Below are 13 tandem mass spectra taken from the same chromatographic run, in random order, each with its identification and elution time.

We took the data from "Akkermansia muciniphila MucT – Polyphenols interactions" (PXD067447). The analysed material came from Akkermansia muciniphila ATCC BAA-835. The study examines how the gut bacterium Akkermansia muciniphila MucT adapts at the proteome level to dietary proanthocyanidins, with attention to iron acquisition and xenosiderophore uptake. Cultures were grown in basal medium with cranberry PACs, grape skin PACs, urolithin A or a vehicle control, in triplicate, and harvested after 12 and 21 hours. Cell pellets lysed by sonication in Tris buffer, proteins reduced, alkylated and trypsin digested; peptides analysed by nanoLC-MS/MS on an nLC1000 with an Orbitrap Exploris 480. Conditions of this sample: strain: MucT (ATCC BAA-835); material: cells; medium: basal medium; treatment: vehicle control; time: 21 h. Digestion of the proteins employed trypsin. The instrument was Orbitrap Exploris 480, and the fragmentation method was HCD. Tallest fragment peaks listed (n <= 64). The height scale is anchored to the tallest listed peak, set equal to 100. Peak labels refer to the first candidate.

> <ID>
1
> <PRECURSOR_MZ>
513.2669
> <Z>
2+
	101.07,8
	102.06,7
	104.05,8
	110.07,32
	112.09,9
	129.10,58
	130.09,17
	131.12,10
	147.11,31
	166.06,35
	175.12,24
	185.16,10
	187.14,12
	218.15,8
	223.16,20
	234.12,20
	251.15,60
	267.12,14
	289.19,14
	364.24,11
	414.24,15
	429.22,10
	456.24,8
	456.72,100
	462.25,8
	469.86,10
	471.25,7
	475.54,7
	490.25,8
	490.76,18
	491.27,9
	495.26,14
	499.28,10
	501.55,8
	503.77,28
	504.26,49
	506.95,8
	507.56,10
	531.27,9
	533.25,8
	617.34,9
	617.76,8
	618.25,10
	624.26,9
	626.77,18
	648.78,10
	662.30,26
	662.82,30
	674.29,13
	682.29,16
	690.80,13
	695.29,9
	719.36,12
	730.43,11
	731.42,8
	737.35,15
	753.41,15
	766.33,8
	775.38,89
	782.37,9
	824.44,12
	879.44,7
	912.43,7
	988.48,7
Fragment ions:
m/z 147.11: y1+ +K
m/z 218.15: y2+ +A
m/z 289.19: y3+ +A
m/z 533.25: y5+ +ED
m/z 662.30: y6+ +E
m/z 775.38: y7+ +L
m/z 912.43: y8+ +H
m/z 456.72: y8++
m/z 251.15: b2+ +IH
m/z 364.24: b3+ +L
m/z 129.10: y1-H2O+
m/z 130.09: y1-NH3+
m/z 223.16: a2+
m/z 504.26: p-H2O++
m/z 102.06: imm E
m/z 110.07: imm H
Rank 1: IHLEEDAAK
Conf.: 99%
Could also be: none
Eluted at 11.0 min

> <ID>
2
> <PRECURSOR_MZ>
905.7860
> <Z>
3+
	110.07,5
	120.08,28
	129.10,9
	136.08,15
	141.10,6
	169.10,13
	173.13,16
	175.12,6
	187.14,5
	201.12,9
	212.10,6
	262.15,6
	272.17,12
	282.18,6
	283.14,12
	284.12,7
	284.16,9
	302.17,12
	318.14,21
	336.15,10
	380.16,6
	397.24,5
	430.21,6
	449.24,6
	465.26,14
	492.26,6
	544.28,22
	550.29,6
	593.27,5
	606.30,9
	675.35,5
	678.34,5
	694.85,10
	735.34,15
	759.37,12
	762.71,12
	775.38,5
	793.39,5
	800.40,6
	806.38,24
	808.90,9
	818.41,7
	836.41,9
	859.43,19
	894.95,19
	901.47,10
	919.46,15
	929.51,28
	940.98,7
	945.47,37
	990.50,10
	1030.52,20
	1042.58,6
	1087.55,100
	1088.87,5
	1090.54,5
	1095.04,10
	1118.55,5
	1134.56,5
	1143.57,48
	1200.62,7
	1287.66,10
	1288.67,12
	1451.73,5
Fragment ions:
m/z 175.12: y1+ +R
m/z 272.17: y2+ +P
m/z 492.26: y4+ +GY
m/z 606.30: y5+ +N
m/z 735.34: y6+ +E
m/z 806.38: y7+ +A
m/z 919.46: y8+ +L
m/z 1087.55: y10+ +PA
m/z 544.28: y10++
m/z 1287.66: y12+ +SL
m/z 336.15: b3+ +STF
m/z 449.24: b4+ +I
m/z 550.29: b5+ +T
m/z 678.34: b7+ +GA
m/z 836.41: b9+ +GT
m/z 1118.55: b12+ +PGQ
m/z 318.14: b3-H2O+
m/z 818.41: b9-H2O+
m/z 141.10: internal-PA-CO
m/z 169.10: internal-PA
m/z 173.13: internal-SL-CO
m/z 201.12: internal-SL
m/z 282.18: internal-LPA
m/z 283.14: internal-PGQ
m/z 430.21: internal-PGQF
m/z 593.27: internal-PGQFY
m/z 120.08: imm F
m/z 136.08: imm Y
m/z 1288.67: y12+ isotope
Rank 1: STFITGAGTPGQFYSLPALAENGYPR
Conf.: 99%
Could also be: none
Eluted at 42.8 min

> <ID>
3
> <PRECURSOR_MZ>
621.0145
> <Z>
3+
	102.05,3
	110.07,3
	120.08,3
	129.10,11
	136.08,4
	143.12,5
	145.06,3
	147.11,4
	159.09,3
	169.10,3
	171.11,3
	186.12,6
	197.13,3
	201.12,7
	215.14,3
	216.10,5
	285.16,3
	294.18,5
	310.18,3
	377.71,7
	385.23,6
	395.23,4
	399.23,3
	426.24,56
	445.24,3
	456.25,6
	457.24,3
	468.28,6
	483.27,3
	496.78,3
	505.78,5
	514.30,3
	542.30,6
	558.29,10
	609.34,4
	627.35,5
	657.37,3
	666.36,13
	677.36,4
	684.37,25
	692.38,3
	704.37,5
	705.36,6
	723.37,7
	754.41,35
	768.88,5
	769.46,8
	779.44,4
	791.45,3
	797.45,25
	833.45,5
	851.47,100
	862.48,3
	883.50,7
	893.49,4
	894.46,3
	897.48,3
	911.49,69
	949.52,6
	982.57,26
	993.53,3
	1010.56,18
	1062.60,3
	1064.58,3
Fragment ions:
m/z 147.11: y1+ +K
m/z 310.18: y2+ +Y
m/z 457.24: y3+ +F
m/z 558.29: y4+ +T
m/z 657.37: y5+ +V
m/z 754.41: y6+ +P
m/z 377.71: y6++
m/z 851.47: y7+ +P
m/z 426.24: y7++
m/z 1064.58: y9+ +NV
m/z 399.23: b3+ +ELR
m/z 627.35: b5+ +EV
m/z 684.37: b6+ +G
m/z 797.45: b7+ +I
m/z 911.49: b8+ +N
m/z 456.25: b8++
m/z 1010.56: b9+ +V
m/z 505.78: b9++
m/z 129.10: y1-H2O+
m/z 833.45: y7-H2O+
m/z 609.34: b5-H2O+
m/z 666.36: b6-H2O+
m/z 779.44: b7-H2O+
m/z 893.49: b8-H2O+
m/z 894.46: b8-NH3+
m/z 993.53: b9-NH3+
m/z 496.78: b9-H2O++
m/z 102.05: a1+
m/z 215.14: a2+
m/z 883.50: a8+
m/z 982.57: a9+
m/z 143.12: internal-GI-CO
m/z 171.11: internal-GI
m/z 197.13: internal-VP
m/z 201.12: internal-VT
m/z 285.16: internal-GIN
m/z 294.18: internal-VPP
m/z 395.23: internal-PPVT
m/z 445.24: internal-PVTF
m/z 542.30: internal-PPVTF
m/z 705.36: internal-PPVTFY
m/z 120.08: imm F
m/z 136.08: imm Y
Rank 1: ELREVGINVPPVTFYK
Conf.: 99%
Could also be: none
Eluted at 32.4 min

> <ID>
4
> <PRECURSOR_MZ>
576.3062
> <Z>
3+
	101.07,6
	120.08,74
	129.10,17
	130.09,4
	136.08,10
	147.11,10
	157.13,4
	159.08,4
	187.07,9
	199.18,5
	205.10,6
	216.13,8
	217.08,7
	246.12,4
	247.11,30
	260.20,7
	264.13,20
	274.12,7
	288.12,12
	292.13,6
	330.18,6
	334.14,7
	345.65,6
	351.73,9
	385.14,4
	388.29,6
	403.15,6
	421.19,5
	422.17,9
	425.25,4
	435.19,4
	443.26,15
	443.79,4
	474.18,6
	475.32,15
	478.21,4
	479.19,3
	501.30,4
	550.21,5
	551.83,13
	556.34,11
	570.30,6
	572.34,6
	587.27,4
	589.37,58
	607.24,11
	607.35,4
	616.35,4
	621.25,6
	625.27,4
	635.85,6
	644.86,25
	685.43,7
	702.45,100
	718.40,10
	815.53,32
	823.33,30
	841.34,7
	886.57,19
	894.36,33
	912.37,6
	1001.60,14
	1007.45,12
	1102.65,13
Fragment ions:
m/z 147.11: y1+ +K
m/z 260.20: y2+ +I
m/z 388.29: y3+ +K
m/z 475.32: y4+ +S
m/z 589.37: y5+ +N
m/z 702.45: y6+ +I
m/z 351.73: y6++
m/z 815.53: y7+ +I
m/z 886.57: y8+ +A
m/z 443.79: y8++
m/z 1001.60: y9+ +D
m/z 501.30: y9++
m/z 1102.65: y10+ +T
m/z 551.83: y10++
m/z 616.35: y11++ +E
m/z 644.86: y12++ +G
m/z 718.40: y13++ +F
m/z 292.13: b2+ +QY
m/z 625.27: b5+ +FGE
m/z 841.34: b7+ +TD
m/z 912.37: b8+ +A
m/z 129.10: y1-H2O+
m/z 130.09: y1-NH3+
m/z 572.34: y5-NH3+
m/z 685.43: y6-NH3+
m/z 607.35: y11-H2O++
m/z 635.85: y12-H2O++
m/z 274.12: b2-H2O+
m/z 421.19: b3-H2O+
m/z 422.17: b3-NH3+
m/z 478.21: b4-H2O+
m/z 479.19: b4-NH3+
m/z 823.33: b7-H2O+
m/z 894.36: b8-H2O+
m/z 1007.45: b9-H2O+
m/z 101.07: a1+
m/z 264.13: a2+
m/z 570.30: p-H2O+++
m/z 159.08: internal-GE-CO
m/z 187.07: internal-GE
m/z 205.10: internal-FG
m/z 216.13: internal-SK
m/z 217.08: internal-TD
m/z 288.12: internal-GET
m/z 330.18: internal-NSK
m/z 334.14: internal-FGE
m/z 403.15: internal-GETD
m/z 435.19: internal-FGET
m/z 443.26: internal-INSK
m/z 120.08: imm F
m/z 136.08: imm Y
Rank 1: QYFGETDAIINSKIK
Conf.: 99%
Could also be: none
Eluted at 27.7 min

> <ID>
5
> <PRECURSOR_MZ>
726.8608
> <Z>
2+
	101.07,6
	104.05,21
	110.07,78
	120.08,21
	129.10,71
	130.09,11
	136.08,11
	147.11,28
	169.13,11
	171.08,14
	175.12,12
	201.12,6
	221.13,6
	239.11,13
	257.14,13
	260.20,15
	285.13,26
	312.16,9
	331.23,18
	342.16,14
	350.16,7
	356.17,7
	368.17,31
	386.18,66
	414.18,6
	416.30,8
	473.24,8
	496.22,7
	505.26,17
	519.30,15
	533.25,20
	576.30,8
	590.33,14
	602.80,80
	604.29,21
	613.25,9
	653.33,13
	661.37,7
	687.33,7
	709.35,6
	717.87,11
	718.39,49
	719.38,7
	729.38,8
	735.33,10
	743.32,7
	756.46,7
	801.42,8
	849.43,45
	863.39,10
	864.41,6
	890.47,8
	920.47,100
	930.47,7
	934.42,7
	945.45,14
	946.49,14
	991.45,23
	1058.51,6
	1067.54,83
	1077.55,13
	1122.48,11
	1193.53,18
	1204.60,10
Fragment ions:
m/z 147.11: y1+ +K
m/z 260.20: y2+ +L
m/z 331.23: y3+ +A
m/z 519.30: y5+ +GM
m/z 590.33: y6+ +A
m/z 661.37: y7+ +A
m/z 718.39: y8+ +G
m/z 849.43: y9+ +M
m/z 920.47: y10+ +A
m/z 1067.54: y11+ +F
m/z 1204.60: y12+ +H
m/z 602.80: y12++
m/z 653.33: y13++ +T
m/z 386.18: b3+ +FTH
m/z 533.25: b4+ +F
m/z 604.29: b5+ +A
m/z 735.33: b6+ +M
m/z 863.39: b8+ +GA
m/z 934.42: b9+ +A
m/z 991.45: b10+ +G
m/z 496.22: b10++
m/z 1122.48: b11+ +M
m/z 1193.53: b12+ +A
m/z 129.10: y1-H2O+
m/z 130.09: y1-NH3+
m/z 368.17: b3-H2O+
m/z 221.13: a2+
m/z 505.26: a4+
m/z 239.11: internal-TH
m/z 257.14: internal-HF-CO
m/z 285.13: internal-HF
m/z 356.17: internal-HFA
m/z 104.05: imm M
m/z 110.07: imm H
m/z 120.08: imm F
Rank 1: FTHFAMGAAGMALK
Conf.: 99%
Could also be: none
Eluted at 28.4 min

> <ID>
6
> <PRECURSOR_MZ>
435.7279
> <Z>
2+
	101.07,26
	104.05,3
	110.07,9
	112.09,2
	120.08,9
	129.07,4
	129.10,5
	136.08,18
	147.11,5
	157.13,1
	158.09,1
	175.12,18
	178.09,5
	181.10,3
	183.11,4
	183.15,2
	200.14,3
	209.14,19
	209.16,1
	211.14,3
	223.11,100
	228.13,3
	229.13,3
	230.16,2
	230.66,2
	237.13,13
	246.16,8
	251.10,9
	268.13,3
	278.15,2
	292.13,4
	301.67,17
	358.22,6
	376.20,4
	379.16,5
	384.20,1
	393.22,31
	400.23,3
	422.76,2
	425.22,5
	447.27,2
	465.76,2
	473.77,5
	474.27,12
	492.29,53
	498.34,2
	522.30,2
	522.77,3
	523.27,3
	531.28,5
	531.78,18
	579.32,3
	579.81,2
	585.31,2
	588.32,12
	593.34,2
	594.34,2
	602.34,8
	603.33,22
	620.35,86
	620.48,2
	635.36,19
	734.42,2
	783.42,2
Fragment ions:
m/z 175.12: y1+ +R
m/z 246.16: y2+ +A
m/z 393.22: y3+ +F
m/z 492.29: y4+ +V
m/z 620.35: y5+ +Q
m/z 783.42: y6+ +Y
m/z 251.10: b2+ +SY
m/z 379.16: b3+ +Q
m/z 158.09: y1-NH3+
m/z 229.13: y2-NH3+
m/z 376.20: y3-NH3+
m/z 603.33: y5-NH3+
m/z 223.11: a2+
m/z 200.14: internal-QV-CO
m/z 228.13: internal-QV
m/z 292.13: internal-YQ
m/z 101.07: imm Q
m/z 112.09: imm R-NH3
m/z 120.08: imm F
m/z 136.08: imm Y
Rank 1: SYQVFAR
Conf.: 99%
Could also be: none
Likely co-fragmented peptide: HVPIFMK, 2+, precursor 436.24. Ions: y1+ 147.11, b2+ 237.13, y2+ 278.15, y3+ 425.22, b4+ 447.27, b5+ 594.34, y5+ 635.36, y6+ 734.42
Eluted at 19.8 min

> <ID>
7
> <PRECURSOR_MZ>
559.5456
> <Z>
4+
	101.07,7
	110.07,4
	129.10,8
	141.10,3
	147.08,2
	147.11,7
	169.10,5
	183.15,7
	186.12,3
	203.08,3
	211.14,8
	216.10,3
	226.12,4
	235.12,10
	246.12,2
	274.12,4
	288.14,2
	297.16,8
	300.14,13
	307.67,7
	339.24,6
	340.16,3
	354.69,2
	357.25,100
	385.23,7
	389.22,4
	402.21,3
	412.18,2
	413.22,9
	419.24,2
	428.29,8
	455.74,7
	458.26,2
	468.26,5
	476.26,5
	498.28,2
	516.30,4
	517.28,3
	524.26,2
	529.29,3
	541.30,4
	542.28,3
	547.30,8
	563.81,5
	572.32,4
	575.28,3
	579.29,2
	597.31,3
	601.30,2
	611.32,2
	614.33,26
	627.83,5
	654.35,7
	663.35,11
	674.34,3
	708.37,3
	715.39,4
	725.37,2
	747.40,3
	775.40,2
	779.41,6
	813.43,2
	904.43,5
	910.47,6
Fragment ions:
m/z 147.08: y1+ +Q
m/z 389.22: y3+ +NK
m/z 517.28: y4+ +Q
m/z 614.33: y5+ +P
m/z 307.67: y5++
m/z 813.43: y7+ +AQ
m/z 910.47: y8+ +P
m/z 455.74: y8++
m/z 235.12: b2+ +HP
m/z 476.26: b5+ +AAV
m/z 547.30: b6+ +A
m/z 715.39: b8+ +PA
m/z 563.81: b12++
m/z 627.83: b13++ +Q
m/z 663.35: b14++ +A
m/z 747.40: b16++ +PA
m/z 541.30: b17+++ +Q
m/z 654.35: b20+++ +PQN
m/z 597.31: y5-NH3+
m/z 725.37: y6-NH3+
m/z 288.14: b3-H2O+
m/z 458.26: b5-H2O+
m/z 529.29: b6-H2O+
m/z 297.16: internal-QAP
m/z 340.16: internal-PQN
m/z 412.18: internal-APDQ
m/z 468.26: internal-PQNK
m/z 101.07: imm Q
m/z 110.07: imm H
Rank 1: HPAAVAPAKAPDQAPAQPQNKQ
Conf.: 99%
Could also be: none
Eluted at 9.4 min

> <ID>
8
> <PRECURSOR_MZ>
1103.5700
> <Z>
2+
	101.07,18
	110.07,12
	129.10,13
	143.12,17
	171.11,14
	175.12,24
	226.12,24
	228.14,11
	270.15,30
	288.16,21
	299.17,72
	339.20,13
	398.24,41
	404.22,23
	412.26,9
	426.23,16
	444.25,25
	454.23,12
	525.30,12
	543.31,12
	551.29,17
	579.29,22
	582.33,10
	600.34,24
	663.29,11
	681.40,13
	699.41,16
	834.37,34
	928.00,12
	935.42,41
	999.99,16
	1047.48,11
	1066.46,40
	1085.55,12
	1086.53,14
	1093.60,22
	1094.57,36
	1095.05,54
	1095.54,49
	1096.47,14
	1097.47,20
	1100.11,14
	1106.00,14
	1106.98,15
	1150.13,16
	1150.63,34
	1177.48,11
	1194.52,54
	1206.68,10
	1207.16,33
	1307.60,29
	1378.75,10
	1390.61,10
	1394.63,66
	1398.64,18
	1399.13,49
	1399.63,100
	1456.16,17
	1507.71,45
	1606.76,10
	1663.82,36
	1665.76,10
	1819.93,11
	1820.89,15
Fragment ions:
m/z 175.12: y1+ +R
m/z 404.22: y4+ +SAA
m/z 834.37: y9+
m/z 935.42: y10+ +T
m/z 1066.46: y11+ +M
m/z 1194.52: y12+ +Q
m/z 1307.60: y13+ +L
m/z 1394.63: y14+ +S
m/z 1507.71: y15+ +L
m/z 1663.82: y17+ +GV
m/z 288.16: b3+ +SSL
m/z 444.25: b5+ +VG
m/z 543.31: b6+ +V
m/z 600.34: b7+ +G
m/z 699.41: b8+ +V
m/z 1177.48: y12-NH3+
m/z 270.15: b3-H2O+
m/z 525.30: b6-H2O+
m/z 582.33: b7-H2O+
m/z 681.40: b8-H2O+
m/z 1095.05: p-NH3++
m/z 101.07: imm Q
Rank 1: SSLVGVGVLSLQMTGNGSDSAAR
Conf.: 90%
Could also be: none
Eluted at 37.4 min

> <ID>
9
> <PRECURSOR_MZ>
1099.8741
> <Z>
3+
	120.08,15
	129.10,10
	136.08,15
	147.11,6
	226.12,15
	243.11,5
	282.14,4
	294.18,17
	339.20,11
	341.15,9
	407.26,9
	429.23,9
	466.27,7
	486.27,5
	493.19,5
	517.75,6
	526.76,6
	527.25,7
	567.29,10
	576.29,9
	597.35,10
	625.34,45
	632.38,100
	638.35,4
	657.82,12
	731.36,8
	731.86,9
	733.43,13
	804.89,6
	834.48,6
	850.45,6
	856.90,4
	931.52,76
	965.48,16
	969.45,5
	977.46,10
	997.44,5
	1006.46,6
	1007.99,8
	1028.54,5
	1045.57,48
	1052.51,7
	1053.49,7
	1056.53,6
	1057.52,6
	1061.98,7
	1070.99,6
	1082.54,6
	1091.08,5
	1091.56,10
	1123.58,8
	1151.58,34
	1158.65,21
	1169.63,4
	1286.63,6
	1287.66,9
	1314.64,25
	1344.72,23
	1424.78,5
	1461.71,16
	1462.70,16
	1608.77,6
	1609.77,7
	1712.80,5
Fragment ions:
m/z 147.11: y1+ +K
m/z 294.18: y2+ +F
m/z 407.26: y3+ +I
m/z 632.38: y5+ +PQ
m/z 733.43: y6+ +T
m/z 834.48: y7+ +T
m/z 931.52: y8+ +P
m/z 466.27: y8++
m/z 1045.57: y9+ +N
m/z 1158.65: y10+ +I
m/z 1344.72: y12+ +GE
m/z 625.34: b6+
m/z 850.45: b8+ +PQ
m/z 965.48: b9+ +D
m/z 1052.51: b10+ +S
m/z 526.76: b10++
m/z 1151.58: b11+ +V
m/z 576.29: b11++
m/z 1314.64: b12+ +Y
m/z 657.82: b12++
m/z 1461.71: b13+ +F
m/z 731.36: b13++
m/z 1608.77: b14+ +F
m/z 804.89: b14++
m/z 977.46: b17++ +CNQ
m/z 129.10: y1-H2O+
m/z 1028.54: y9-NH3+
m/z 517.75: b10-H2O++
m/z 567.29: b11-H2O++
m/z 997.44: b18-NH3++
m/z 1061.98: b19-NH3++
m/z 597.35: a6+
m/z 1123.58: a11+
m/z 226.12: internal-PQ
m/z 243.11: internal-NQ
m/z 339.20: internal-PQI
m/z 341.15: internal-PQD
m/z 486.27: internal-PQIF
m/z 638.35: internal-PTTPQI
m/z 120.08: imm F
m/z 136.08: imm Y
m/z 731.86: b13++ isotope
m/z 1609.77: b14+ isotope
Rank 1: TNGRPVPQDSVYFFCNQGEINPTTPQIFK
Conf.: 99%
Could also be: none
Eluted at 39.6 min

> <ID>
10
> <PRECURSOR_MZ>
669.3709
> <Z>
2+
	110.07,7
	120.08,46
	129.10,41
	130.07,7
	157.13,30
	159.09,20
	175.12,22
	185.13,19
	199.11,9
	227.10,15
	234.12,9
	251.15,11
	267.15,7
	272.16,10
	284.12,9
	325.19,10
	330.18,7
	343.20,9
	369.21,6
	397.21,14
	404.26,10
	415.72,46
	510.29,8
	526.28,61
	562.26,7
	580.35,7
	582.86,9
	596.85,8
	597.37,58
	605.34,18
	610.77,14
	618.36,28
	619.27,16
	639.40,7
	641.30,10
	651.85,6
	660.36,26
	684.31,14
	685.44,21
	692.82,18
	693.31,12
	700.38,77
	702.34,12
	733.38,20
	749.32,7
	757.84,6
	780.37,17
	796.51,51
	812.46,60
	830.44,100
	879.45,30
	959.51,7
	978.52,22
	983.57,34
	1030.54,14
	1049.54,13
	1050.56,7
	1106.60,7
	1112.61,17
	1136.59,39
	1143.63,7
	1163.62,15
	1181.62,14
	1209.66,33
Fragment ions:
m/z 175.12: y1+ +R
m/z 526.28: y4+ +FFG
m/z 641.30: y5+ +D
m/z 185.13: b2+ +AL
m/z 272.16: b3+ +S
m/z 343.20: b4+ +A
m/z 812.46: b8+
m/z 1106.60: b10+ +FF
m/z 1163.62: b11+ +G
m/z 879.45: y7-NH3+
m/z 978.52: y8-NH3+
m/z 1049.54: y9-NH3+
m/z 1136.59: y10-NH3+
m/z 325.19: b4-H2O+
m/z 157.13: a2+
m/z 660.36: p-H2O++
m/z 120.08: imm F
Rank 1: ALSAVVRDFFGR
Conf.: 99%
Could also be: none
Likely co-fragmented peptide: RVLIDAKPEGLLPEWLR, 3+, precursor 669.06. Ions: b5+ 597.37, y5+ 700.38, b7+ 796.51, y8+ 983.57, y9+ 1112.61, y10+ 1209.66
Eluted at 37.5 min

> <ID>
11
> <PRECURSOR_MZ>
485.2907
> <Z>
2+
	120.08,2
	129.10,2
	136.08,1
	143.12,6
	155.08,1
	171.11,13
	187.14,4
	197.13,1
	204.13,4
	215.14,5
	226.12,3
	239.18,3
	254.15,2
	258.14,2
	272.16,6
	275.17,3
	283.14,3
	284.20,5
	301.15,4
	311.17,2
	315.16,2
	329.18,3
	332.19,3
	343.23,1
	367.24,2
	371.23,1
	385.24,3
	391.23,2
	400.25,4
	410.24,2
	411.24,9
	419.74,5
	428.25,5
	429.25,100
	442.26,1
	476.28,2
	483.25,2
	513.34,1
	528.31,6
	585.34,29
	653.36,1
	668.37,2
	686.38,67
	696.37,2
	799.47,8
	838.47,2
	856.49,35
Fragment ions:
m/z 204.13: y2+ +GK
m/z 275.17: y3+ +A
m/z 332.19: y4+ +G
m/z 429.25: y5+ +P
m/z 528.31: y6+ +V
m/z 585.34: y7+ +G
m/z 686.38: y8+ +T
m/z 799.47: y9+ +I
m/z 856.49: y10+ +G
m/z 171.11: b2+ +IG
m/z 284.20: b3+ +I
m/z 385.24: b4+ +T
m/z 442.26: b5+ +G
m/z 129.10: y1-H2O+
m/z 258.14: y3-NH3+
m/z 315.16: y4-NH3+
m/z 668.37: y8-H2O+
m/z 391.23: y9-H2O++
m/z 419.74: y10-H2O++
m/z 367.24: b4-H2O+
m/z 143.12: a2+
m/z 476.28: p-H2O++
m/z 155.08: internal-PG
m/z 187.14: internal-IT-CO
m/z 197.13: internal-VP
m/z 215.14: internal-IT
m/z 226.12: internal-PGA
m/z 254.15: internal-GVP
m/z 272.16: internal-GIT
m/z 283.14: internal-PGAG
m/z 311.17: internal-GVPG
m/z 329.18: internal-GITG
m/z 371.23: internal-ITGV
Rank 1: IGITGVPGAGK
Conf.: 99%
Could also be: none
Eluted at 21.0 min

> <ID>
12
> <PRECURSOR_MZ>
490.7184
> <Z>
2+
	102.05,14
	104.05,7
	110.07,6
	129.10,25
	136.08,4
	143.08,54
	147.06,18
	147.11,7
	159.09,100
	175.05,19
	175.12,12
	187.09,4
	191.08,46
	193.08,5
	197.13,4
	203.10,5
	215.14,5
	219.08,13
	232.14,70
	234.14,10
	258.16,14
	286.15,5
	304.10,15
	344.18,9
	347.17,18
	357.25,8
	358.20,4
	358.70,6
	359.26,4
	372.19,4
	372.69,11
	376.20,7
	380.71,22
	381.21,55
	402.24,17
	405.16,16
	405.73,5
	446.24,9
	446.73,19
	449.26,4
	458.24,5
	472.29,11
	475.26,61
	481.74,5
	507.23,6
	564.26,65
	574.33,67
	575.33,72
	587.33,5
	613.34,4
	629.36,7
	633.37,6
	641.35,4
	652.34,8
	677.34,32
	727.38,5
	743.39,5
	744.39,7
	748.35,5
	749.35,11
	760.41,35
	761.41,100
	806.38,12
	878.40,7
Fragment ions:
m/z 175.12: y1+ +R
m/z 376.20: y3+ +NS
m/z 507.23: y4+ +M
m/z 564.26: y5+ +G
m/z 677.34: y6+ +L
m/z 806.38: y7+ +E
m/z 175.05: b2+ +CA
m/z 304.10: b3+ +E
m/z 147.06: a2+
m/z 102.05: imm E
m/z 104.05: imm M
Rank 1: CAELGMNSR
Conf.: 99%
Could also be: none
Likely co-fragmented peptide: SMWVKDGR, 2+, precursor 489.75. Ions: b2+ 219.08, y2+ 232.14, y3+ 347.17, b3+ 405.16, y4+ 475.26, y5+ 574.33, y6+ 760.41
Eluted at 13.7 min

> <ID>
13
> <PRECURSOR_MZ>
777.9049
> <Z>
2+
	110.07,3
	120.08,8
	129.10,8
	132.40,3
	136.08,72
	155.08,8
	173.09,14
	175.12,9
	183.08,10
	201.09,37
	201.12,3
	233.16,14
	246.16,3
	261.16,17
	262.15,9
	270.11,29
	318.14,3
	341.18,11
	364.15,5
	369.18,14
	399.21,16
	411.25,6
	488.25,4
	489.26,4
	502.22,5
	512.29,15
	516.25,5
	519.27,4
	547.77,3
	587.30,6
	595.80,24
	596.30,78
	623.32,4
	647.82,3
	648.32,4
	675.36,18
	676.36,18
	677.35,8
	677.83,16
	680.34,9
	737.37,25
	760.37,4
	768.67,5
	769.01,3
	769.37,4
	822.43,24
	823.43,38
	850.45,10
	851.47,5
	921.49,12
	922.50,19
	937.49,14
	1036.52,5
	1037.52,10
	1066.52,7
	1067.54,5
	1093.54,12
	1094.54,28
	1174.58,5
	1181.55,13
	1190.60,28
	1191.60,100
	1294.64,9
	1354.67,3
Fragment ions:
m/z 175.12: y1+ +R
m/z 411.25: y3+ +HV
m/z 623.32: y5+ +PD
m/z 680.34: y6+ +G
m/z 737.37: y7+ +G
m/z 850.45: y8+ +L
m/z 937.49: y9+ +S
m/z 1066.52: y10+ +E
m/z 1181.55: y11+ +D
m/z 1294.64: y12+ +L
m/z 647.82: y12++
m/z 261.16: b2+ +LF
m/z 233.16: a2+
m/z 769.37: p-NH3++
m/z 110.07: imm H
m/z 120.08: imm F
m/z 648.32: y12++ isotope
Rank 1: LFLDESLGGPDHVR
Conf.: 90%
Could also be: none
Eluted at 28.7 min